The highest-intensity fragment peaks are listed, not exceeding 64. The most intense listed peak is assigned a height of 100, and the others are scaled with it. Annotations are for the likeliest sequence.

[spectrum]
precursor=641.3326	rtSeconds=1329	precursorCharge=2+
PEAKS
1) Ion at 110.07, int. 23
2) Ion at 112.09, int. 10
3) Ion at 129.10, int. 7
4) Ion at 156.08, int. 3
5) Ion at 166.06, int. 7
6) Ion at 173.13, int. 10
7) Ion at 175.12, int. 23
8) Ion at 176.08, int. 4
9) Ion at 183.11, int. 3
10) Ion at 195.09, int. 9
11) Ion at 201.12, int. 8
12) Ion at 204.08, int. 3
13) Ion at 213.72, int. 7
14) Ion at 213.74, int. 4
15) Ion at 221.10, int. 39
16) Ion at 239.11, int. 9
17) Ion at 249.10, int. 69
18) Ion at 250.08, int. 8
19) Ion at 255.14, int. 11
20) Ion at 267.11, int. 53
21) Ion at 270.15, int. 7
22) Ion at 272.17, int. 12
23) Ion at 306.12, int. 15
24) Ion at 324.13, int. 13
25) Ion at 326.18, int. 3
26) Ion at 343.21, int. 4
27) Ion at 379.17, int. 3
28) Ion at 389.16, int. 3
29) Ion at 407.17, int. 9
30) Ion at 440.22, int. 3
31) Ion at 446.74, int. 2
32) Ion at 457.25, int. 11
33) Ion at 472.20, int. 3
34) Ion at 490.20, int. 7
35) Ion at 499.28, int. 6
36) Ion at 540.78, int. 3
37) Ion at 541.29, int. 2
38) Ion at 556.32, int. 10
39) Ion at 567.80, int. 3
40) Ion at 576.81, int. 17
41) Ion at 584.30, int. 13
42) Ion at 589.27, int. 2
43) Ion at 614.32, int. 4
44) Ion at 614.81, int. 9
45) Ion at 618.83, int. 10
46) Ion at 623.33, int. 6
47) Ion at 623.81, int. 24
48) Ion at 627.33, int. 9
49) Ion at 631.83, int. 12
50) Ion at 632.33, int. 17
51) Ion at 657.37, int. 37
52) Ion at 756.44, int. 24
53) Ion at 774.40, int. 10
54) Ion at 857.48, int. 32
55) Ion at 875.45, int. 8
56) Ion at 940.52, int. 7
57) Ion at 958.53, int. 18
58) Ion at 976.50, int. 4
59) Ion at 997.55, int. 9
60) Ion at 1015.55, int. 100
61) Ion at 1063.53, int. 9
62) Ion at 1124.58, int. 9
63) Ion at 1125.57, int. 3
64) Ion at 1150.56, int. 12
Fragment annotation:
y1 +R: 175.12
y2 +P: 272.17
y3 +A: 343.21
y4 +N: 457.25
y5 +V: 556.32
y6 +T: 657.37
y7 +V: 756.44
y8 +T: 857.48
y9 +T: 958.53
y10 +G: 1015.55
y11^2+ +H: 576.81
b2 +EH: 267.11
b3 +G: 324.13
y2-NH3: 255.14
y3-NH3: 326.18
y4-NH3: 440.22
y9-H2O: 940.52
y10-H2O^2+: 499.28
y11-H2O^2+: 567.80
b2-H2O: 249.10
b3-H2O: 306.12
b4-H2O: 407.17
a2: 239.11
int(TV-CO): 173.13
int(TV-H2O): 183.11
int(HG): 195.09
int(TV): 201.12
Imm-H: 110.07
Imm-R-NH3: 112.09
Peptide call: EHGTTVTVNAPR (confidence 99%)
Formula: C53H88N18O19
Calculated monoisotopic mass: 1280.6473 Da
Error: +2.6 ppm
Backbone bonds with an ion: 11 of 11
Protein match: Maltase (DPMN_083432, A0A9D3Y8W0)
Organism: Dreissena polymorpha
Stretches of unproven order: none

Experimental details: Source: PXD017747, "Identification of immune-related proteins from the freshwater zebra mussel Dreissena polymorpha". Organism: Dreissena polymorpha. The protease used was trypsin. Measured on Q Exactive HF.